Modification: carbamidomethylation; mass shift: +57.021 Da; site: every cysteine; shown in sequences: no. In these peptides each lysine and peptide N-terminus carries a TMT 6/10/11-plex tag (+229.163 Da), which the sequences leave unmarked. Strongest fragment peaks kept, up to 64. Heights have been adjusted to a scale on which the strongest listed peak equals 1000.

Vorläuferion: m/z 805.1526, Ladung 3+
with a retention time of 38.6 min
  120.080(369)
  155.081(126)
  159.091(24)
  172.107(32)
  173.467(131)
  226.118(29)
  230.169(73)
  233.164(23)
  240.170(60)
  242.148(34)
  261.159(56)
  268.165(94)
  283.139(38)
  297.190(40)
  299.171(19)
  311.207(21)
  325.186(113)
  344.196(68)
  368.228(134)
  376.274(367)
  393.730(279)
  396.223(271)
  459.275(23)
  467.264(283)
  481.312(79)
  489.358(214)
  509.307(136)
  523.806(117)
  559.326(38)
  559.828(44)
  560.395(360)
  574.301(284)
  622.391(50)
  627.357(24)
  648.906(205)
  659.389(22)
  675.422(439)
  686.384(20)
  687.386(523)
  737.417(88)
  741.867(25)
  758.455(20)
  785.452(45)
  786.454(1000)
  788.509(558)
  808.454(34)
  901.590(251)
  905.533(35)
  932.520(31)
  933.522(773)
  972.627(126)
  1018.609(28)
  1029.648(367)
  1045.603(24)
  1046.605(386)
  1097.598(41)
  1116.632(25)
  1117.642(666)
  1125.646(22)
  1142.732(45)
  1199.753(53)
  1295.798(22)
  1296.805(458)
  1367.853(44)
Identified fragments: 376.274: y1 +K, 489.358: y2 +L, 560.395: y3 +A, 675.422: y4 +D, 788.509: y5 +I, 901.590: y6 +I, 972.627: y7 +A, 1029.648: y8 +G, 1142.732: y9 +L, 1199.753: y10 +G, 1296.805: y11 +P, 648.906: y11++, 1367.853: y12 +A, 459.275: b3 +SAA, 574.301: b4 +D, 687.386: b5 +I, 786.454: b6 +V, 933.522: b7 +F, 1046.605: b8 +L, 1117.642: b9 +A, 659.389: a5, 758.455: a6, 905.533: a7, 1018.609: a8, 155.081: PG internal, 226.118: APG internal, 233.164: FL-CO internal, 242.148: LGA internal, 261.159: FL internal, 268.165: PGL internal, 299.171: GLGA internal, 325.186: PGLG internal, 396.223: PGLGA internal, 509.307: PGLGAI internal, 120.080: imm F, 230.169: intact tag
Interpretation: SAADIVFLAPGLGAIIDALK
P(correct): 99%
Modifications: only the fixed ones | Elemental formula: C107[13C]8H191N23[15N]2O30 | Calculated mass: 2412.4398 Da | Error: -1.6 ppm | Explained intensity: 82% | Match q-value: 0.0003 | From protein: Plasma membrane ATPase (CTHT_0008510, G0S027) | Position in protein: 657-676

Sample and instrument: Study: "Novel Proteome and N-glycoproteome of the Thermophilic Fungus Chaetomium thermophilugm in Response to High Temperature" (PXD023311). The biological source of the sample is Thermochaetoides thermophila. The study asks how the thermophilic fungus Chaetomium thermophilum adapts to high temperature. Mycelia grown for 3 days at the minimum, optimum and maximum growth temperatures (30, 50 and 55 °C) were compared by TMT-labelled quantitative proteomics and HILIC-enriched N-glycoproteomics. Recorded for this sample: strain: CGMCC 3.17990; material: mycelium; medium: CCM medium; time: 3 days growth; temperature: 30, 50 and 55 °C mixed in one TMT set; fraction: 7. Enzyme used for proteolysis: trypsin. Setup: Q Exactive Plus, HCD.